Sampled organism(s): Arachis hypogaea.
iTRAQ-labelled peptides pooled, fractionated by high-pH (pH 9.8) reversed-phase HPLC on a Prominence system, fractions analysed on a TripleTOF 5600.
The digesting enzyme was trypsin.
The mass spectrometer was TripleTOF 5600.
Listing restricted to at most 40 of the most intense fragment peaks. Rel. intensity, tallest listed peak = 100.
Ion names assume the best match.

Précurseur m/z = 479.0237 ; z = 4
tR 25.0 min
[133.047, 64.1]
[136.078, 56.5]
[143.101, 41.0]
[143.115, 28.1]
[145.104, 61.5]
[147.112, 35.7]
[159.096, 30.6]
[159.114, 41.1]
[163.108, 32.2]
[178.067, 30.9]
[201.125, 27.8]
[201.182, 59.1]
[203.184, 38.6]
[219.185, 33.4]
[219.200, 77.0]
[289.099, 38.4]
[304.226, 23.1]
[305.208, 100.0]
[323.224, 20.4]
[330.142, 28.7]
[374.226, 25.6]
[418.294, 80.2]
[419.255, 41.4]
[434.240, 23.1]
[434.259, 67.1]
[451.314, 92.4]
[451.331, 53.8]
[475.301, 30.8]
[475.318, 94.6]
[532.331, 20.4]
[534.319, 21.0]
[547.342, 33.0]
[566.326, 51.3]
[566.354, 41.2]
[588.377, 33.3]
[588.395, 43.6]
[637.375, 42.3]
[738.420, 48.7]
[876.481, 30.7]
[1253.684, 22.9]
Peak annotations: 305.21 -> tag ion | 418.29 -> b1 | 419.26 -> y5++ | 451.31 -> y1 | 475.32 -> b2 | 588.40 -> b3 | 637.38 -> y3 | 738.42 -> y4 | 876.48 -> b5
Top hit: (+304.21)-IGLC(+57.02)QLSVTADK(+304.21), confident
Mods: an iTRAQ 8-plex tag on the N-terminus, carbamidomethylation on C4 and an iTRAQ 8-plex tag on K12
Share of listed intensity explained: 33%
Backbone bonds with an ion: 8 of 11
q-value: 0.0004
Precursor neutral mass: 1912.066 Da
Order not shown by the fragments: C4-Q5, L6-S7, A10-D11